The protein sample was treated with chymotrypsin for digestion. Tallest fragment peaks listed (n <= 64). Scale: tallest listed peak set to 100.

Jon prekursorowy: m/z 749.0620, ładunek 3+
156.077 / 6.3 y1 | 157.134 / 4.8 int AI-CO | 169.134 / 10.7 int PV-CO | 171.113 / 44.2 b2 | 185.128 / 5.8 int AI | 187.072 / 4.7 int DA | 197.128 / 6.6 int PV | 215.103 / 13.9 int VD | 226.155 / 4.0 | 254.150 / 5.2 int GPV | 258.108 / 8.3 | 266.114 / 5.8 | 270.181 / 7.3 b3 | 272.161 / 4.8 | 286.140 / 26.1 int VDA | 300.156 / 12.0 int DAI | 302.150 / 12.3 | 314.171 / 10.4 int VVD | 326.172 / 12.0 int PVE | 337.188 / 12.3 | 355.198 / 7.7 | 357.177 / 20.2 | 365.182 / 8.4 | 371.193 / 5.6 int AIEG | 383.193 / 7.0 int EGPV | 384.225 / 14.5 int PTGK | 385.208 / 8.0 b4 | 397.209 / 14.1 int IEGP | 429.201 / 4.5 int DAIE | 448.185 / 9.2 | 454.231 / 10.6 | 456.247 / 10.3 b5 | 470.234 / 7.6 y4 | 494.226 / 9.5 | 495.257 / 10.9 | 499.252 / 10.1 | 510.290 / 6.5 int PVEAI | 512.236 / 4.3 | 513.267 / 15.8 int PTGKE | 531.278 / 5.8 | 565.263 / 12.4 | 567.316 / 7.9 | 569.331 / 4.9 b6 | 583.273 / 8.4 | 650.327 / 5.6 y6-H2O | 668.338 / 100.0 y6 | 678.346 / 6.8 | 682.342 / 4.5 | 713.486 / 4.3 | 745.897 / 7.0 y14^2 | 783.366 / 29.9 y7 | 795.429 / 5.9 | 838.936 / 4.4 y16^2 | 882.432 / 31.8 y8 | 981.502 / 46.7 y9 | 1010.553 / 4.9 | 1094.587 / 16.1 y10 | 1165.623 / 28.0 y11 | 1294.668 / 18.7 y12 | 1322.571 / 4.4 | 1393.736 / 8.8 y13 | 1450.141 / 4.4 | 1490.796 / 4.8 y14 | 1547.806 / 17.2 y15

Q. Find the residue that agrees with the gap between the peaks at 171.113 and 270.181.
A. The spacing of 99.068 matches valine (V), whose residue mass is 99.068.

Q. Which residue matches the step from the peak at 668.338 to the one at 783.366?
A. Measured gap 115.028 versus residue mass 115.027: a match to aspartate (D).

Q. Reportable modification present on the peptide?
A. None to report.

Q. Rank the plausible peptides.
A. AVVDAIEGPVEAIVVDPTGKEH, almost certain, 99%